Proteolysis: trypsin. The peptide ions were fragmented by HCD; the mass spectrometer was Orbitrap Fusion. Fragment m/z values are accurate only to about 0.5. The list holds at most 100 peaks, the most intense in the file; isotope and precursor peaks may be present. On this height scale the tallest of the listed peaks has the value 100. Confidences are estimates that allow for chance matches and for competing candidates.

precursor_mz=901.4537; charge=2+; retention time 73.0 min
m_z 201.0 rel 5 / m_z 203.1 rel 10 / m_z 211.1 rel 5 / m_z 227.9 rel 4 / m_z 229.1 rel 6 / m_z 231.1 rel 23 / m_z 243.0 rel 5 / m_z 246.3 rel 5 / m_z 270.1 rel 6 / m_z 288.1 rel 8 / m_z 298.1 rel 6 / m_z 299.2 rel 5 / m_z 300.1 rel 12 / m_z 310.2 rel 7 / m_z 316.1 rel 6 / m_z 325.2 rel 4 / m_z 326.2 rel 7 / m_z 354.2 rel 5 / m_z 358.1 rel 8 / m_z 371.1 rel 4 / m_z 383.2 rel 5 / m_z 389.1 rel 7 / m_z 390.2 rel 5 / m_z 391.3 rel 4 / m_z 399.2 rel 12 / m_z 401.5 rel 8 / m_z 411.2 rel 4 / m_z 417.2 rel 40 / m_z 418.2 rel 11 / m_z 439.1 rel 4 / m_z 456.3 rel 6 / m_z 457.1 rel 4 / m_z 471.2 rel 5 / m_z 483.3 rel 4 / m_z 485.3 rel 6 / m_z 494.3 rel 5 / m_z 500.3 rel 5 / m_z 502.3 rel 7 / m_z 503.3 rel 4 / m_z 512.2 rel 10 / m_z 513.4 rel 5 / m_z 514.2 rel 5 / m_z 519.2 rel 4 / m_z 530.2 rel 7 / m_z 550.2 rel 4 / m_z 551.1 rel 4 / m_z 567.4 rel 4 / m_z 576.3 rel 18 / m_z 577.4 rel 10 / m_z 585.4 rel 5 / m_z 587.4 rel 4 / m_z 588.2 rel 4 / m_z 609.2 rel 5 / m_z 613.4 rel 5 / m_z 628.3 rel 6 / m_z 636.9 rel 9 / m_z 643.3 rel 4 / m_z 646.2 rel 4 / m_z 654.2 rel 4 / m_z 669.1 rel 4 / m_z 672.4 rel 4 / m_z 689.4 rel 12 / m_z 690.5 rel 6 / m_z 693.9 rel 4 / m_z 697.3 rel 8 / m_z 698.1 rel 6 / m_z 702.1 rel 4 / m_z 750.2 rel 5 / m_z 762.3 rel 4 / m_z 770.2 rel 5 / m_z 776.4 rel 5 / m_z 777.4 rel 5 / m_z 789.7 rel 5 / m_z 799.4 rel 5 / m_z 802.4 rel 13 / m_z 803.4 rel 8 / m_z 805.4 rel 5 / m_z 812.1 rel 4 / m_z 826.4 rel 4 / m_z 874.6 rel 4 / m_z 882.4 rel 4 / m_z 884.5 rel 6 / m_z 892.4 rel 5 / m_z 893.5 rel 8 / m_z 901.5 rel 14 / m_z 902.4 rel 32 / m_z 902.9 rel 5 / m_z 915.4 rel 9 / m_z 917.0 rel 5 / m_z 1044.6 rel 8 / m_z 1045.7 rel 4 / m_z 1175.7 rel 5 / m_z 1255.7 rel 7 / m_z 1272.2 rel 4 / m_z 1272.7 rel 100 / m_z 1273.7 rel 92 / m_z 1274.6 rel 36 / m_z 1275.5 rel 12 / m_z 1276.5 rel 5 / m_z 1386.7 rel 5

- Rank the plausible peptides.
  TEGEIPMELLLGQSER
Confidence: 99%

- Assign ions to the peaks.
  y(11) (1272.7) | y(11) iso1 (1273.7) | b(4) (417.2) | b(2) (231.1) | y(5) (576.3) | y(7) (802.4) | b(4)-H2O (399.2) | y(6) (689.4) | b(4) iso1 (418.2) | b(5)-H2O (512.2) | a(2) (203.1) | y(8) (915.4) | y(11)²⁺ (636.9) | y(9) (1044.6) | b(3) (288.1) | y(7) iso1 (803.4) | a(4) (389.1) | b(5) (530.2) | y(6) iso1 (690.5) | b(3)-H2O (270.1) | b(6)-H2O (609.2) | y(4) (519.2) | y(9) iso1 (1045.7) | y(6)-NH3 (672.4)

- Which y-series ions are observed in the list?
  y4, y5, y6, y7, y8, y9 and y11.

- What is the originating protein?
  Pre-mRNA-splicing factor SLU7-B (SMP2, O23174), residues 352 to 367; the same sequence is also encoded elsewhere (other genes: 1).

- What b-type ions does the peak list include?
  b2, b3, b4 and b5.

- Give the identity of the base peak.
  m/z 1272.7: y(11), the last 11 residues (PMELLLGQSER), charge 1+.